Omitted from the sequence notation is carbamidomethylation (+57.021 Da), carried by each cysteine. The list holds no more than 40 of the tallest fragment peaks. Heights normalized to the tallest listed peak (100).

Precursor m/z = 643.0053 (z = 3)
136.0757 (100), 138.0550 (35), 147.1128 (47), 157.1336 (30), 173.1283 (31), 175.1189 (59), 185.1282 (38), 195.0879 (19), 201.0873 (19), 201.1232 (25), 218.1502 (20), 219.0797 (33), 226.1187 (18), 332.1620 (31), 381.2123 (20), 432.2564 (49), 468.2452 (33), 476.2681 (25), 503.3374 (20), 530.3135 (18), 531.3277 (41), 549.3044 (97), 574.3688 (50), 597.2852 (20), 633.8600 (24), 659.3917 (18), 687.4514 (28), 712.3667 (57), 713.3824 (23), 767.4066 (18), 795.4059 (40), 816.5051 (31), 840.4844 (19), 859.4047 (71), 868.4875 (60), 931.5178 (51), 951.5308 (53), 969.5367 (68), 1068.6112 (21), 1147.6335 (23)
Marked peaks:
* 147.1128 = y1
* 218.1502 = y2
* 381.2123 = y3
* 549.3044 = y5
* 712.3667 = y6
* 859.4047 = y7
* 185.1282 = b2
* 868.4875 = b8
* 969.5367 = b9
* 1068.6112 = b10
* 201.1232 = y2-17
* 795.4059 = y7-64
* 951.5308 = b9-18
* 476.2681 = b9-18^2
* 157.1336 = a2
* 332.1620 = YPA internal
* 136.0757 = immonium Y
Leading candidate: IAIRPTSETVM[Oxidation]YPAYAK - 0.99
Formula: C87H139N21O26S | Calculated monoisotopic mass: 1925.9921 Da | Precursor error: +1.0 ppm | Bonds covered: 9 of 16 | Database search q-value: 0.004 | Observed mass: 1925.994 Da | Order taken from the database: I1-A2, I3-E8, P13-A14

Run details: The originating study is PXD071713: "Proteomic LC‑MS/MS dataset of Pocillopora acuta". Biological source: Pocillopora acuta. Experimental condition: material: whole larvae (pool of 10); time: stage 4 settler. Proteolysis was carried out with trypsin. How were the spectra acquired? On Q Exactive HF, using HCD.